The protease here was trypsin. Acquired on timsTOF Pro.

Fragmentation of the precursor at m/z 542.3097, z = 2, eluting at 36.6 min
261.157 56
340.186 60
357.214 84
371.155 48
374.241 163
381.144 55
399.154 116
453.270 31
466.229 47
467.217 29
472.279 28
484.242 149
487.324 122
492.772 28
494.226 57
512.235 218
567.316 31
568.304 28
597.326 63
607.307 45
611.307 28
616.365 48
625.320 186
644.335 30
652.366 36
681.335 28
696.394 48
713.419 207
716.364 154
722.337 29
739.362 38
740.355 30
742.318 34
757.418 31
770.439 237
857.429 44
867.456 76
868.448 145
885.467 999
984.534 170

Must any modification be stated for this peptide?
Yep: deamidation on N3.

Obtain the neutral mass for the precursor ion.
A neutral mass of 1082.605 Da follows from (m/z − 1.00728) × 2.

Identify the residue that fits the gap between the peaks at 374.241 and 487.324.
Difference 113.083, in line with leucine or isoleucine (L/I) (residue mass 113.084).

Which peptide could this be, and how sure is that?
{"VVN[Deamidated]GPEILNK": "99%"}

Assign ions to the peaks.
261.157: y2+, 374.241: y3+, 487.324: y4+, 616.365: y5+, 713.419: y6+, 357.214: y6++, 770.439: y7+, 885.467: y8+, 984.534: y9+, 492.772: y9++, 696.394: y6-NH3+, 867.456: y8-H2O+, 868.448: y8-NH3+, 340.186: int PEI, 399.154: int N[Deamidated]GPE, 453.270: int PEIL, 567.316: int PEILN

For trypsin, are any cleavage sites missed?
None.